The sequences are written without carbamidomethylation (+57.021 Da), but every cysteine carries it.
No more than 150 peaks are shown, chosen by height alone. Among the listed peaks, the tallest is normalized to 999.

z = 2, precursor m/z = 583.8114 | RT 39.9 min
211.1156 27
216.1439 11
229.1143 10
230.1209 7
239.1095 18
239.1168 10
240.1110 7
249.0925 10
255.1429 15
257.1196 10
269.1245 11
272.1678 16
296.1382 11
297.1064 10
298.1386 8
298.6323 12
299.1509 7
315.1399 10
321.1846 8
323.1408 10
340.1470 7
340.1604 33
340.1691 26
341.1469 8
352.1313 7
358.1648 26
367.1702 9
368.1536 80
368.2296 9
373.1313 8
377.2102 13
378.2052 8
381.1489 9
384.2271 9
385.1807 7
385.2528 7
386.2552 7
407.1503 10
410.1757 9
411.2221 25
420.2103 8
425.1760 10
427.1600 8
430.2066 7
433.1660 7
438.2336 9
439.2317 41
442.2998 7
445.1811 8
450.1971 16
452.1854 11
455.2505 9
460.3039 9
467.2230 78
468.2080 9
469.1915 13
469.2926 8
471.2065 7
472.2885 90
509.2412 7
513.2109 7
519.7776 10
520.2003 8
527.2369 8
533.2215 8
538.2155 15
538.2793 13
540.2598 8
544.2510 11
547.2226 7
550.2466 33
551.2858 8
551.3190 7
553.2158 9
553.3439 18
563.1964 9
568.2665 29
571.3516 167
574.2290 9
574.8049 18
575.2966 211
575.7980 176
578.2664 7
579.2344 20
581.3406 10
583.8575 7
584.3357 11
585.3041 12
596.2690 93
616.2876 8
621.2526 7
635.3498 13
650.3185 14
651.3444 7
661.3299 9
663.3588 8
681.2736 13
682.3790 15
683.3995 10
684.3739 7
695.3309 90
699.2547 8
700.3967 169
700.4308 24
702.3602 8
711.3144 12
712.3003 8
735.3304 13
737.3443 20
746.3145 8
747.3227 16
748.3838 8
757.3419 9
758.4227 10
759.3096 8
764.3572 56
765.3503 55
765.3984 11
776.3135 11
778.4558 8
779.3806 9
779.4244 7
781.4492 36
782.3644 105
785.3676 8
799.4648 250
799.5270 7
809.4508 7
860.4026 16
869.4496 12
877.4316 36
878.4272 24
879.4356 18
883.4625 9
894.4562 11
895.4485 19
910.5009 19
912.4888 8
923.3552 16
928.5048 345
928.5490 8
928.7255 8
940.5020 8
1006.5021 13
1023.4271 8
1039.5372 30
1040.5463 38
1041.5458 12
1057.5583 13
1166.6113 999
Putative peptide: (-17.03)-QQEVQVSLPR [highly likely, 90%]
Molecular formula: C50H83N15O17
Intensity explained: 52%
Cleavages seen: 5 of 9
From protein: Serpin B6 (LOC113082460, A0A6P6NNT9)
Precursor neutral mass: 1165.608 Da
Residues the ladder does not order: Q1-V4, P9-R10
Fragment ions:
272.1678 → y_2 +PR
385.2528 → y_3 +L
472.2885 → y_4 +S
571.3516 → y_5 +V
468.2080 → b_4
596.2690 → b_5 +Q
695.3309 → b_6 +V
782.3644 → b_7 +S
895.4485 → b_8 +L
255.1429 → y_2-NH3
368.2296 → y_3-NH3
455.2505 → y_4-NH3
553.3439 → y_5-H2O
682.3790 → y_6-NH3
781.4492 → y_7-NH3
910.5009 → y_8-NH3
519.7776 → y_9-NH3^2+
450.1971 → b_4-H2O
579.2344 → b_5-NH3
764.3572 → b_7-H2O
765.3503 → b_7-NH3
877.4316 → b_8-H2O
341.1469 → a_3
568.2665 → a_5
574.8049 → p-H2O^2+
575.2966 → p-NH3^2+
1166.6113 → p
575.7980 → p-NH3^2+ iso1
878.4272 → b_8-H2O iso1
879.4356 → b_8-H2O iso2

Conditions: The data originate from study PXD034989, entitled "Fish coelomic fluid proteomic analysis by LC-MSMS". Proteins were subjected to digestion with trypsin. Instrument: timsTOF Pro.